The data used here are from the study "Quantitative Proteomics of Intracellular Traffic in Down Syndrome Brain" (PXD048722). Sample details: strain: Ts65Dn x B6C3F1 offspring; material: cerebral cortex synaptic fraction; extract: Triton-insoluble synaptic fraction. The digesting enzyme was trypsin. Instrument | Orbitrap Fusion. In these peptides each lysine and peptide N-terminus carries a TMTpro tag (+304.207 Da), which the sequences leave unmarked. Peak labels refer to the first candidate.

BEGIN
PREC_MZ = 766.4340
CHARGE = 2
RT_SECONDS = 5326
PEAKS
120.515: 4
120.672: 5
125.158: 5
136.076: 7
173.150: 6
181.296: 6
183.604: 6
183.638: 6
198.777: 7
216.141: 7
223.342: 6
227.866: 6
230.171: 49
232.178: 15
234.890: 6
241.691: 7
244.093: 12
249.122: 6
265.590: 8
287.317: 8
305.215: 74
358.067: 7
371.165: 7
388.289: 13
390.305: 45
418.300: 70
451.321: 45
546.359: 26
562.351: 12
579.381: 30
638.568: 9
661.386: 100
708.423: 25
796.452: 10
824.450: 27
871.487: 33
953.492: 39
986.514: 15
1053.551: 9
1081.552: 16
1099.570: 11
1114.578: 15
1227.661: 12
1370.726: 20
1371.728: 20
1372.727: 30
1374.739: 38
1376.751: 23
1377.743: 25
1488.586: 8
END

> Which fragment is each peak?
| m/z | ion |
|---|---|
| 451.321 | y(1)+ |
| 579.381 | y(2)+ |
| 708.423 | y(3)+ |
| 871.487 | y(4)+ |
| 986.514 | y(5)+ |
| 1114.578 | y(6)+ |
| 418.300 | b(1)+ |
| 546.359 | b(2)+ |
| 661.386 | b(3)+ |
| 824.450 | b(4)+ |
| 953.492 | b(5)+ |
| 1081.552 | b(6)+ |
| 562.351 | y(2)-NH3+ |
| 390.305 | a(1)+ |
| 796.452 | a(4)+ |
| 1053.551 | a(6)+ |
| 244.093 | int. QD |
| 136.076 | imm. Y |
| 305.215 | tag ion |

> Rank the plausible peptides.
LQDYEQK 0.99

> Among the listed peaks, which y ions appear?
y1, y2, y3, y4, y5 and y6.

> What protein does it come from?
Ezrin (Ezr, P26040), residues 351 to 357.

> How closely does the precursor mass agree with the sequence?
A theoretical m/z of 766.4342 puts the error at -0.3 ppm.